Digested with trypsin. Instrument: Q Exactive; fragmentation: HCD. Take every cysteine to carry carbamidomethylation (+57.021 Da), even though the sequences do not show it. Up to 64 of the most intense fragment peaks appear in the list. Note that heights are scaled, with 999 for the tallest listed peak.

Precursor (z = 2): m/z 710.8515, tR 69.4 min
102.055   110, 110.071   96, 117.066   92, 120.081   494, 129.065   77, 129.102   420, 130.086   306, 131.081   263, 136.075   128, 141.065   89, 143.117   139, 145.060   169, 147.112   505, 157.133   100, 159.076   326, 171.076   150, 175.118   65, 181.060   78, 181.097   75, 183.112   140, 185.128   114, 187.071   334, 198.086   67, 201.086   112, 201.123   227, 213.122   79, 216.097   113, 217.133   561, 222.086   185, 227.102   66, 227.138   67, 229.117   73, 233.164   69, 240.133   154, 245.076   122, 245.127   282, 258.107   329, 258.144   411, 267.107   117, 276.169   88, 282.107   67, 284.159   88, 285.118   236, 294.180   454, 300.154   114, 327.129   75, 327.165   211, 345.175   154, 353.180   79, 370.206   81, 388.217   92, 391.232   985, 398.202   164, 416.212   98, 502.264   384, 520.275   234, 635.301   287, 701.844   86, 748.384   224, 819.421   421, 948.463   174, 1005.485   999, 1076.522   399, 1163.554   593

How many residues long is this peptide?
14 residues.

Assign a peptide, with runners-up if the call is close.
SGISAGEALDEPFK - confident, 99%

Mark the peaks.
102.06 immonium E | 117.07 a2 | 120.08 immonium F | 129.07 int AG | 129.10 y1-H2O | 130.09 y1-NH3 | 131.08 int SA-CO | 141.07 int SA-H2O | 145.06 b2 | 147.11 y1 | 157.13 int AL-CO | 159.08 int SA | 183.11 int IS-H2O | 185.13 int AL | 187.07 int GE | 198.09 int SAG-H2O | 201.09 int EA | 201.12 int IS | 216.10 int SAG | 217.13 int PF-CO | 227.10 int EP | 229.12 int LD | 240.13 b3-H2O | 245.08 int DE | 245.13 int PF | 258.11 int AGE | 258.14 b3 | 276.17 y2-H2O | 294.18 y2 | 300.15 int ALD | 327.17 b4-H2O | 345.18 b4 | 388.22 a5 | 391.23 y3 | 398.20 b5-H2O | 416.21 b5 | 502.26 y4-H2O | 520.28 y4 | 635.30 y5 | 701.84 precursor-H2O++ | 748.38 y6 | 819.42 y7 | 948.46 y8 | 1005.49 y9 | 1076.52 y10 | 1163.55 y11

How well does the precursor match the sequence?
m/z calculated: 710.8514. Resulting error: +0.2 ppm.

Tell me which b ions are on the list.
b2, b3, b4 and b5.